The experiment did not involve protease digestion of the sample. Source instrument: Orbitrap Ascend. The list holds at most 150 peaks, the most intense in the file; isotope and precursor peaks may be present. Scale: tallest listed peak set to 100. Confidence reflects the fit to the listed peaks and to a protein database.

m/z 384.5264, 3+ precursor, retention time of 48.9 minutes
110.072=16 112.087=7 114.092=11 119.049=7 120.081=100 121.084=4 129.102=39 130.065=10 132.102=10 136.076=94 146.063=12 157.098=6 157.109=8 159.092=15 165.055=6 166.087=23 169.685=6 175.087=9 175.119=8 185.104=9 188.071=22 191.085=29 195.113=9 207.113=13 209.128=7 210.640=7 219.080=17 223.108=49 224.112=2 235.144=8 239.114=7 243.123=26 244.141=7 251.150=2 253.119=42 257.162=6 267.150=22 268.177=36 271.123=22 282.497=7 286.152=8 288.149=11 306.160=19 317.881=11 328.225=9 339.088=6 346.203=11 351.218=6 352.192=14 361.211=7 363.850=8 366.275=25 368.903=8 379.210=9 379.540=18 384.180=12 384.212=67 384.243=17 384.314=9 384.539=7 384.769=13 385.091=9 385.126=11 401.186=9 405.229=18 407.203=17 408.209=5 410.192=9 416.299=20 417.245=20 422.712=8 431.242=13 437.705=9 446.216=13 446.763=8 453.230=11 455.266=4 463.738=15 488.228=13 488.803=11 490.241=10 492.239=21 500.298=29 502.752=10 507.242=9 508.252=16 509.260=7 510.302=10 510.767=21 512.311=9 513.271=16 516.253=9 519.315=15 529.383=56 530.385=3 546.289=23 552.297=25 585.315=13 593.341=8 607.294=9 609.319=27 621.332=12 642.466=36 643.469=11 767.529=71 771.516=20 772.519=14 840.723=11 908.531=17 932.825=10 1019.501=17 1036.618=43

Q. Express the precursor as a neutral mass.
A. It comes to 1150.557 Da, via (m/z − 1.00728) × 3.

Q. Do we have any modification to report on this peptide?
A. Modifications to report: none.

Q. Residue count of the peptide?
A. 9 residues long.

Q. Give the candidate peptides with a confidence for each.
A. MRFGNEREL
Assignment confidence: 99%
Not ruled out: none close

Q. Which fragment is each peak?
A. immonium R-NH3 (112.087); y1-H2O (114.092); immonium F (120.081); immonium F 13C (121.084); y1 (132.102); y3 2+ (209.128); b2-NH3 (271.123); b2 (288.149); y3 (417.245); b7-NH3 2+ (437.705); b7 2+ (446.216); b4 (492.239); y8 2+ (510.767); y4 (546.289)

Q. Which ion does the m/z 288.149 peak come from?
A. The peak at m/z 288.149 is the ion b2, which here means the first 2 residues (MR), charge 1+.

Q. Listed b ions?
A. b2, b4 and b7.

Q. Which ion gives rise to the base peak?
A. The annotation at m/z 120.081 is immonium F, which stands for the immonium ion of phenylalanine.